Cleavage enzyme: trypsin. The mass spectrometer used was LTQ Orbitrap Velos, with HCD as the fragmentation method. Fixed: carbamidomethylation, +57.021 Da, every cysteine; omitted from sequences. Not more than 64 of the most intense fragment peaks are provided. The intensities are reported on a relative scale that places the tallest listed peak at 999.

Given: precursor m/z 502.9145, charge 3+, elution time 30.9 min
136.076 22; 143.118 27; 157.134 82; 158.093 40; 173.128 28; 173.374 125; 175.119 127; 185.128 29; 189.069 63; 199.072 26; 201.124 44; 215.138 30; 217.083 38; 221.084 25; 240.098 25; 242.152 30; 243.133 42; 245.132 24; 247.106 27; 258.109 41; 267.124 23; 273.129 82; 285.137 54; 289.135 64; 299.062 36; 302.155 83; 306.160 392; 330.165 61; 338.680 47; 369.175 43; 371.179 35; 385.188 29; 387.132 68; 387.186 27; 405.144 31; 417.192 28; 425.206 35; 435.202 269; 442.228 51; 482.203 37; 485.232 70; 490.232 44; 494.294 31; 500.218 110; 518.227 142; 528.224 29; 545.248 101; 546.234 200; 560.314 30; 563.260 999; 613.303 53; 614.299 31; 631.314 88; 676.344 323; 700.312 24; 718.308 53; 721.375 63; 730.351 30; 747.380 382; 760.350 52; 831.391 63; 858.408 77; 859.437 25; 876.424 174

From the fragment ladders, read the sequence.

Neutral precursor mass: 1505.722 Da, from m/z 502.9145 at charge 3+.

The y-ion series, read from the C-terminus, with a start of 19.018 (water plus a proton):
y1 175.119: +156.101 = R
y2 306.160: +131.041 = M
y3 435.202: +129.042 = E
y4 563.260: +128.058 = Q
y5 676.344: +113.084 = L/I
y6 747.380: +71.036 = A
y7 876.424: +129.044 = E
From the last y ion up to MH+: 630.30 = residues left unassigned

The b ladder begins at 1.007 (a proton) and is read from the N-terminus:
b2 189.069: +188.062 = a gap, perhaps G + M, or S + T
b3 302.155: +113.086 = L/I
b5 518.227: +216.072 = a gap, perhaps D + T, or E + S
b6 631.314: +113.087 = L/I
b7 760.350: +129.036 = E
b8 831.391: +71.041 = A

Result: <188.062>L<216.072>LEALQEMR, incomplete where a mass is shown. Each L may be isoleucine.

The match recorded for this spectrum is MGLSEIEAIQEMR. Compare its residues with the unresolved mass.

MG weighs 188.062, for the gap of 188.062.
SE weighs 216.075, for the gap of 216.072.
Whole peptide: calculated 1505.722 Da, measured 1505.722.

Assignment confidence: almost certain, 99%
What each peak is: 175.12 [y1]; 306.16 [y2]; 435.20 [y3]; 563.26 [y4]; 676.34 [y5]; 747.38 [y6]; 876.42 [y7]; 189.07 [b2]; 302.16 [b3]; 518.23 [b5]; 631.31 [b6]; 760.35 [b7]; 831.39 [b8]; 158.09 [y1-NH3]; 289.14 [y2-NH3]; 417.19 [y3-H2O]; 545.25 [y4-H2O]; 546.23 [y4-NH3]; 273.13 [y4-H2O^2]; 330.17 [y5-NH3^2]; 730.35 [y6-NH3]; 858.41 [y7-H2O]; 371.18 [b4-H2O]; 500.22 [b5-H2O]; 613.30 [b6-H2O]; 490.23 [a5]; 157.13 [int(AI-CO)]; 173.13 [int(LS-CO)]; 185.13 [int(AI)]; 199.07 [int(SE-H2O)]; 201.12 [int(LS)]; 215.14 [int(EI-CO)]; 217.08 [int(SE)]; 240.10 [int(QE-H2O)]; 242.15 [int(IQ)]; 243.13 [int(EI)]; 258.11 [int(QE)]; 387.19 [int(GLSE)]; 442.23 [int(EAIQ)]